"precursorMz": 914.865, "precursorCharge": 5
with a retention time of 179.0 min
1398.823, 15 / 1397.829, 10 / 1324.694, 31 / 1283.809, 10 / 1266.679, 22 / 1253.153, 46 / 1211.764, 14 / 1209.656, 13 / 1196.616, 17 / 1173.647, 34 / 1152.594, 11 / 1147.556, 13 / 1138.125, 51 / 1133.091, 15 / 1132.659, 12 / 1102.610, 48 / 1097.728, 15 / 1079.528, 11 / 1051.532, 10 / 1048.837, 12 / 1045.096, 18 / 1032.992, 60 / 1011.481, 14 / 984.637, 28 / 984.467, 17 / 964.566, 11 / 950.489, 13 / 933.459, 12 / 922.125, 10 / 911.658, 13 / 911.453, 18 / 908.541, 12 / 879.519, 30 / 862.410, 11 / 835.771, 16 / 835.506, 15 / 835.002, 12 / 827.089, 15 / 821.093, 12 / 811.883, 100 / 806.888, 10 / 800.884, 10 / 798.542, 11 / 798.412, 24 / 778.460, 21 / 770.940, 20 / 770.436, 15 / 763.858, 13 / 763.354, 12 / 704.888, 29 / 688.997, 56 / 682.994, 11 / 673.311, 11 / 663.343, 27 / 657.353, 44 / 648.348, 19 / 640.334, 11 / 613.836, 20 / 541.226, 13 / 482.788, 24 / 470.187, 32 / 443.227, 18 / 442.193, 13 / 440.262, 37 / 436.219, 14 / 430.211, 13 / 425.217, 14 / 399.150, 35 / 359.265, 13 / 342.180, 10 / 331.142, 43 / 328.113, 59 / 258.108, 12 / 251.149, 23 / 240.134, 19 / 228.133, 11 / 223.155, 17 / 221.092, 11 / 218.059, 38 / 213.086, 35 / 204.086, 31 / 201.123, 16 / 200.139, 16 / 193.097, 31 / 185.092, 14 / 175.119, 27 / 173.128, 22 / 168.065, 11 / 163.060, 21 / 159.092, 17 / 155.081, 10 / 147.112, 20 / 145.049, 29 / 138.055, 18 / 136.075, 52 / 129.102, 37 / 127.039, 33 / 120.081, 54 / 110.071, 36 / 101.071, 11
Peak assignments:
175.119: y1 +R
425.217: y7 2+
763.354: y13 2+
811.883: y14 2+ +P
862.410: y15 2+ +T
984.467: y17 2+ +PF
1032.992: y18 2+ +P
688.997: y18 3+
251.149: b2 +HI
964.566: b8
482.788: b8 2+
613.836: b10 2+ +FD
657.353: b11 2+ +S
770.436: b13 2+ +IL
950.489: b16 2+ +C(cam)EA
1196.616: b20 2+
1253.153: b21 2+ +L
835.771: b21 3+
648.348: b11-H2O 2+
704.888: b12-H2O 2+
223.155: a2
342.180: int(PPF)
443.227: int(PPFT)
101.071: immonium Q
110.071: immonium H
120.081: immonium F
136.075: immonium Y
763.858: y13 2+ isotope
770.940: b13 2+ isotope
Candidate: HILRPYLAFDSILC(cam)EALQHNLPPFTPPPHTEDSVYPMPR at M+1
Estimated confidence: 90%
Chemical formula: C210H314N54O57S2; Source protein: Nuclear cap-binding protein subunit 1 (NCBP1, Q09161); Location: 248-286; Species: Homo sapiens; Measured neutral mass: 4569.289 Da (M+1 peak); Stretches of unproven order: H1-I2, L3-A8, F9-D10, C14-A16, L17-N20, P23-F24, P27-D32, S33-P38

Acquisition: Organism(s): Homo sapiens. Enzymatic digestion was performed using trypsin. Fragmentation type: HCD.